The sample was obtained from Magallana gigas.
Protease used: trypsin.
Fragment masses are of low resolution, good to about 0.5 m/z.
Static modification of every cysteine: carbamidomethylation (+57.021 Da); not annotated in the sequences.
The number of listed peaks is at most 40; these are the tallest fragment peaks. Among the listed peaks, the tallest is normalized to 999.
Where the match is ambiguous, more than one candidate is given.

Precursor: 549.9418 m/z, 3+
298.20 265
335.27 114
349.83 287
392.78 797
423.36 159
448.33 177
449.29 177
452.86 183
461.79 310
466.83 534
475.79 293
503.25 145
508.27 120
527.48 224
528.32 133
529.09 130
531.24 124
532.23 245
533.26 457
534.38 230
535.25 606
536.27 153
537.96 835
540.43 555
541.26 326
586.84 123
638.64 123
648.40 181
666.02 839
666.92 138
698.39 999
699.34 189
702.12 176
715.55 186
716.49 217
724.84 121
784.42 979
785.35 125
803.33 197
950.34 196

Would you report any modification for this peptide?
No modifications to list.

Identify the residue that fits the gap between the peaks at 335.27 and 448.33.
Delta = 113.06; match: leucine or isoleucine (L/I) (residue mass 113.08).

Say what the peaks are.
y(3)+ 335.27, y(4)+ 448.33, y(5)+ 535.25, y(6)+ 698.39, y(7)++ 423.36, y(8)++ 466.83, y(9)++ 531.24, b(7)+ 803.33, b(8)+ 950.34, b(8)++ 475.79, b(11)-H2O++ 648.40, y(6)++ or b(6)-H2O++ 349.83, y(5)+ iso1 536.27, y(6)+ iso1 699.34

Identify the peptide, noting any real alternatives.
{"SKIEEESFYSISTK": "99%"}

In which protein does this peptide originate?
Neural cell adhesion molecule 1 (A0A8W8L2H7), residues 458 to 471; the same sequence is also encoded elsewhere (other genes: 3).

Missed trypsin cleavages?
Missed sites: 1, after K2.

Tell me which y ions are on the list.
y3, y4, y5, y6, y7, y8 and y9.

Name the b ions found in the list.
b7 and b8.